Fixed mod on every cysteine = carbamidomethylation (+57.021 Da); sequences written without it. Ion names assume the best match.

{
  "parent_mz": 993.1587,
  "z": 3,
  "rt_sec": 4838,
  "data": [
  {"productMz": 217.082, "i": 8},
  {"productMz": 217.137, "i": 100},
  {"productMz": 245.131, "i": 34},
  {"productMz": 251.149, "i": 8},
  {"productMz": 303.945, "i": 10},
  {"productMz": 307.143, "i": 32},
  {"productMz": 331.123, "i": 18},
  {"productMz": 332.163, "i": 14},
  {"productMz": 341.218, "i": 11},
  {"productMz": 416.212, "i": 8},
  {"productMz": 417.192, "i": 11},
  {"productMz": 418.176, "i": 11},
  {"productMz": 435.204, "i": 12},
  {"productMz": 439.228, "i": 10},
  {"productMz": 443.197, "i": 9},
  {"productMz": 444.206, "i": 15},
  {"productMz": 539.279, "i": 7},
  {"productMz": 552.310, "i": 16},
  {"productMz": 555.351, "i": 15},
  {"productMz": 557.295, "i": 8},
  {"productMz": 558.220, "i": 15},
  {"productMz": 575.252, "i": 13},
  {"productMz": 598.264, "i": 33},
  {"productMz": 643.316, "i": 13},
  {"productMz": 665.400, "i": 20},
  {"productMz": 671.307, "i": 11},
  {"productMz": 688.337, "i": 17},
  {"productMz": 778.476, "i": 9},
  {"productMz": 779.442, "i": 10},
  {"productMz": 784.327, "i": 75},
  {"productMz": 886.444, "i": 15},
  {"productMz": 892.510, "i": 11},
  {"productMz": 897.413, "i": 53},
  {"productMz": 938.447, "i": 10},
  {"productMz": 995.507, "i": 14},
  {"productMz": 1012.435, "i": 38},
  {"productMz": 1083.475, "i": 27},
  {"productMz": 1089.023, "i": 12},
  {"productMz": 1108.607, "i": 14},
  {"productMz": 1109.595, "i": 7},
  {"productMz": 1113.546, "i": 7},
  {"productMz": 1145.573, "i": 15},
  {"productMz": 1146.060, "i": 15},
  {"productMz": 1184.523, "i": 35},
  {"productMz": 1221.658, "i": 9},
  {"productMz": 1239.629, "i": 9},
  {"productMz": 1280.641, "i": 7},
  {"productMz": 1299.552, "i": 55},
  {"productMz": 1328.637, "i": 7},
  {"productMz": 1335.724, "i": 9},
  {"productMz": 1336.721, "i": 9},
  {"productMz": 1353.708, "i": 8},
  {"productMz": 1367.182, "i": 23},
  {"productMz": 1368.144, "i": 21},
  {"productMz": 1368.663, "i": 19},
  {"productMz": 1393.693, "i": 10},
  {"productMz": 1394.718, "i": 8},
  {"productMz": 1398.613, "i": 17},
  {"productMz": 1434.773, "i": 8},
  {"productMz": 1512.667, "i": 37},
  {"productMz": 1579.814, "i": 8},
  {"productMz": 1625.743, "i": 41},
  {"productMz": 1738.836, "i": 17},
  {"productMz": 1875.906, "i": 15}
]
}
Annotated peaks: 307.143 y2 +CK, 435.204 y3 +Q, 598.264 y4 +Y, 784.327 y6 +GE, 897.413 y7 +I, 1012.435 y8 +D, 1083.475 y9 +A, 1184.523 y10 +T, 1299.552 y11 +D, 1398.613 y12 +V, 1512.667 y13 +N, 1625.743 y14 +L, 1738.836 y15 +I, 1875.906 y16 +H, 938.447 y16^2, 1089.023 y19^2 +TSI, 1145.573 y20^2 +L, 1367.182 y24^2, 245.131 b2 +IM, 332.163 b3 +S, 575.252 b5 +EN, 688.337 b6 +L, 1239.629 b11, 417.192 y3-18, 418.176 y3-17, 443.197 b4-18, 558.220 b5-17, 671.307 b6-17, 217.137 a2, 217.082 int. SE, 251.149 int. IH, 331.123 int. SEN, 341.218 int. NLL, 439.228 int. TSIH, 444.206 int. SENL
Putative peptide: IMSENLLTSIHILNVDTADIGEYQCK
Certainty: 99%
Modified residues: only the fixed ones
Molecular formula: C128H209N33O44S2
Theoretical neutral mass: 2976.4573 Da
Mass error: -1.0 ppm
Matched intensity: 73%
From protein: Titin (Ttn, A2ASS6)
Observed mass: 2976.454 Da

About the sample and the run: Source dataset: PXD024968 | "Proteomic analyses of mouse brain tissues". Species of origin: Mus musculus. Tissue proteins run briefly into an SDS-PAGE gel, single band excised, trypsin digested; label-free shotgun LC-MS/MS on a Q Exactive HF; Mascot search against mouse SwissProt. The proteins had been digested by trypsin. Data were collected with HCD fragmentation on Q Exactive HF.